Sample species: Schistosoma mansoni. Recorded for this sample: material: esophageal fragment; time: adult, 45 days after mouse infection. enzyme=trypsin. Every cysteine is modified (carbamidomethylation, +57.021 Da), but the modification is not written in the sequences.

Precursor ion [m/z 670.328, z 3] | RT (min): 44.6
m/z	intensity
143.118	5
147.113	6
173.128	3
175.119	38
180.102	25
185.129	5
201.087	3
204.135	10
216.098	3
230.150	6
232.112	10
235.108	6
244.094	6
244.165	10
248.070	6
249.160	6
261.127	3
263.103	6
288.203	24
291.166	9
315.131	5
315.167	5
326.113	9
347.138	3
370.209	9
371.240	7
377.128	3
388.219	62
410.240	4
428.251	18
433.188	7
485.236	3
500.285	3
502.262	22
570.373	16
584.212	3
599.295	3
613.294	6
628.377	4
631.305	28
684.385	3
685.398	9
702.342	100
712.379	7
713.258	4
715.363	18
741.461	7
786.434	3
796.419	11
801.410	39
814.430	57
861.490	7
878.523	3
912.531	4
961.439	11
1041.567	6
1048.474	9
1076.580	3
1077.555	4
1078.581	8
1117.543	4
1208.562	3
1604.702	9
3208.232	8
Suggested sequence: TKLEDAGVFSCVAENPSGK [high]
PTMs: only the fixed ones
Formula: C85H137N23O31S
Cleavages seen: 13 of 18
Species: Schistosoma mansoni
Interpreted peaks: 147.113 [y1], 201.087 [int(AE)], 204.135 [y2], 216.098 [int(EN-28)], 230.150 [b2], 235.108 [int(FS)], 244.094 [int(EN)], 248.070 [int(SC)], 291.166 [y3], 315.131 [int(AEN)], 347.138 [int(SCV)], 370.209 [y4-18], 388.219 [y4], 485.236 [y5-17], 502.262 [y5], 613.294 [y6-18], 631.305 [y6], 702.342 [y7], 715.363 [b7], 786.434 [a8], 796.419 [b8-18], 801.410 [y8], 814.430 [b8], 961.439 [y9], 1048.474 [y10], 1208.562 [b11]
Another precursor seems to contribute: GSGLFHIKPDLR (2+), giving 175.119 [y1], 288.203 [y2], 315.167 [b4], 500.285 [y4], 599.295 [b6], 628.377 [y5], 712.379 [b7], 741.461 [y6], 878.523 [y7]